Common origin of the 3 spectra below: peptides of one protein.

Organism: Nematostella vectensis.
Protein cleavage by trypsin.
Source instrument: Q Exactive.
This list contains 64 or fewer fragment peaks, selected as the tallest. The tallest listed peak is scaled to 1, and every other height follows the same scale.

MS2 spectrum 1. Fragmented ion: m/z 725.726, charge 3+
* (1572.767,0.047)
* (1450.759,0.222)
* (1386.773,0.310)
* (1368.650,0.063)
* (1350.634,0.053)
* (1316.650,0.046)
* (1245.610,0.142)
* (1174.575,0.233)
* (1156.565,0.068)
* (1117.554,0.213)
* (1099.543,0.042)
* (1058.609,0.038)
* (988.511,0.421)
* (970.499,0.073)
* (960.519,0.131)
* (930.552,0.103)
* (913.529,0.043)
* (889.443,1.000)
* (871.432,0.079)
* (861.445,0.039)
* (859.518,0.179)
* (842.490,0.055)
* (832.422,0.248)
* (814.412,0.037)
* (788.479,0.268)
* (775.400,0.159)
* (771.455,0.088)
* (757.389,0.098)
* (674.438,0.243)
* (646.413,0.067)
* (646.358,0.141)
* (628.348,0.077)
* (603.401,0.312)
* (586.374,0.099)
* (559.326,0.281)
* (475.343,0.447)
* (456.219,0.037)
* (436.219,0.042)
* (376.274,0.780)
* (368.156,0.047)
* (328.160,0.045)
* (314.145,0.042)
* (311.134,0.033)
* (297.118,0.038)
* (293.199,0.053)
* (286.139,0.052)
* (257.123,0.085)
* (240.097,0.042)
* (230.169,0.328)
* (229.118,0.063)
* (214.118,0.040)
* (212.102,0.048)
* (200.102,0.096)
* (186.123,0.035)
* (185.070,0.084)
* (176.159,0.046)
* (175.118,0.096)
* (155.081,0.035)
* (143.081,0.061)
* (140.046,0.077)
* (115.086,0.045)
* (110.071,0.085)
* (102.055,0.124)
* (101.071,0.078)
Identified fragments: 101.071 -> immonium Q; 102.055 -> immonium E; 115.086 -> internal-AA-CO; 143.081 -> internal-AA; 200.102 -> internal-AQ; 214.118 -> internal-GGV; 229.118 -> internal-VE; 230.169 -> cleaved tag; 257.123 -> internal-AAN; 286.139 -> internal-GVE; 314.145 -> internal-NAQ; 328.160 -> internal-AAAN; 376.274 -> y1; 475.343 -> y2; 559.326 -> b3; 586.374 -> y3-NH3; 603.401 -> y3; 628.348 -> b4-H2O; 646.358 -> b4; 674.438 -> y4; 757.389 -> b5-H2O; 771.455 -> y5-NH3; 775.400 -> b5; 788.479 -> y5; 814.412 -> b6-H2O; 832.422 -> b6; 842.490 -> y6-NH3; 859.518 -> y6; 861.445 -> a7; 871.432 -> b7-H2O; 889.443 -> b7; 913.529 -> y7-NH3; 930.552 -> y7; 960.519 -> a8; 970.499 -> b8-H2O; 988.511 -> b8; 1058.609 -> y9; 1099.543 -> b9-H2O; 1117.554 -> b9; 1156.565 -> b10-H2O; 1174.575 -> b10; 1245.610 -> b11; 1316.650 -> b12; 1572.767 -> b15
Candidate sequences:
#1 (+229.16)-SEISEGGVEGAAANAQVK(+229.16) (prob. 0.99)

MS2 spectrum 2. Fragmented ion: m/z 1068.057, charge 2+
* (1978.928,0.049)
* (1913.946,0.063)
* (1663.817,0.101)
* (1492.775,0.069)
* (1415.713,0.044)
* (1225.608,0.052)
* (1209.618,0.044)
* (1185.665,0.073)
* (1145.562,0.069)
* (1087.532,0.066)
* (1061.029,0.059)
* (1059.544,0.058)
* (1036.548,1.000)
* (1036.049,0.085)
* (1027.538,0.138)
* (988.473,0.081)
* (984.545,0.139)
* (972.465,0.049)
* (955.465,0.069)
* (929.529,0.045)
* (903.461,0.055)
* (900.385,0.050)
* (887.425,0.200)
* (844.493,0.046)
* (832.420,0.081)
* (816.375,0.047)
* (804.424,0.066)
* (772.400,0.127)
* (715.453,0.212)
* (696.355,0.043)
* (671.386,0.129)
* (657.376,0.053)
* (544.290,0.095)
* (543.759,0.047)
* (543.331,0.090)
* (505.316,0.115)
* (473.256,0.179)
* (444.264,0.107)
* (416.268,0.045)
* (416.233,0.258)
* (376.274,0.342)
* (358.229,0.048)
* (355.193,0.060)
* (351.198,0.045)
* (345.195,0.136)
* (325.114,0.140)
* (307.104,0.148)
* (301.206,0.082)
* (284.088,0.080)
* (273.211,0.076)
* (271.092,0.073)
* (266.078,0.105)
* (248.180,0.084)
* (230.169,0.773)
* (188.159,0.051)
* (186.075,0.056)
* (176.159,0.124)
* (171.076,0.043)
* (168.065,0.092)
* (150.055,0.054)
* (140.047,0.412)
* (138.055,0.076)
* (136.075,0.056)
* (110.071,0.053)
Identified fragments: 230.169 -> cleaved tag; 273.211 -> a1; 301.206 -> b1; 376.274 -> y1; 416.233 -> b2; 505.316 -> y2; 544.290 -> b3; 657.376 -> b4; 715.453 -> y4; 772.400 -> b5; 844.493 -> y5; 887.425 -> b6; 984.545 -> y7-CH4SO; 988.473 -> b7; 1036.049 -> parent-CH4SO^2; 1059.544 -> a8; 1087.532 -> b8
Candidate sequences:
#1 (+229.16)-ADQLDDTVGM(+15.99)EPLEK(+229.16) (prob. 0.90)

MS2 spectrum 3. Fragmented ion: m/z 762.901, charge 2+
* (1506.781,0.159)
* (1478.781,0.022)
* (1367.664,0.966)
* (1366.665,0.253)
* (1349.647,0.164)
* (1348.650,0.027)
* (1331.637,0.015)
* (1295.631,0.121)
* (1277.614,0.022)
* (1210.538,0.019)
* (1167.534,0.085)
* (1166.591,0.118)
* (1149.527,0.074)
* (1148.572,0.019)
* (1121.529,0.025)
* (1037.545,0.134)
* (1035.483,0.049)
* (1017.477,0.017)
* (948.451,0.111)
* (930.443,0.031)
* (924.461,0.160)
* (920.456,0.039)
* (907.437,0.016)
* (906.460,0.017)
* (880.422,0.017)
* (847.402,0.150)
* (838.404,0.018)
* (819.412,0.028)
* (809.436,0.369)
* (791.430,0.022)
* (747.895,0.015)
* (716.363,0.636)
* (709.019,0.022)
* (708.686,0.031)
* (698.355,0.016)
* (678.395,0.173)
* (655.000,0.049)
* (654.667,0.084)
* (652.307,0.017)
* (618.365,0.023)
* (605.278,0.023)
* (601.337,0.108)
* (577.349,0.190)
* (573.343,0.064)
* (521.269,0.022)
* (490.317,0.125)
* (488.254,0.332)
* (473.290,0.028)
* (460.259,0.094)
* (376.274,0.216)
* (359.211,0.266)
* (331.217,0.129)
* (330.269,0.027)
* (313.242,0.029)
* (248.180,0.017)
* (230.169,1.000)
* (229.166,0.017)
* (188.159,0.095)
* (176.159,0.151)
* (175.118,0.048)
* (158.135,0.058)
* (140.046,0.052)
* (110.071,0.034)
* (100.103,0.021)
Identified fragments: 230.169 -> cleaved tag; 331.217 -> a1; 359.211 -> b1; 376.274 -> y1; 460.259 -> a2; 473.290 -> y2-NH3; 488.254 -> b2; 490.317 -> y2; 573.343 -> a3; 577.349 -> y3; 601.337 -> b3; 678.395 -> y4; 698.355 -> b4-H2O; 716.363 -> b4; 791.430 -> y5-H2O; 809.436 -> y5; 819.412 -> a5; 847.402 -> b5; 906.460 -> y6-H2O; 907.437 -> y6-NH3; 920.456 -> a6; 924.461 -> y6; 930.443 -> b6-H2O; 948.451 -> b6; 1017.477 -> b7-H2O; 1035.483 -> b7; 1037.545 -> y7; 1121.529 -> a8; 1148.572 -> y8-H2O; 1149.527 -> b8; 1166.591 -> y8
Candidate sequences:
#1 (+229.16)-EELDMTSNK(+229.16) (prob. 0.99)

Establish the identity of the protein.
Dynactin subunit 1 (NEMVEDRAFT_v1g81224, A7RGS4).

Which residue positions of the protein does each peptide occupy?
SEISEGGVEGAAANAQVK (267-284), EELDMTSNK (410-418), ADQLDDTVGMEPLEK (633-647).

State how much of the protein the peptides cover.
4% of the sequence (42 out of 1107 residues).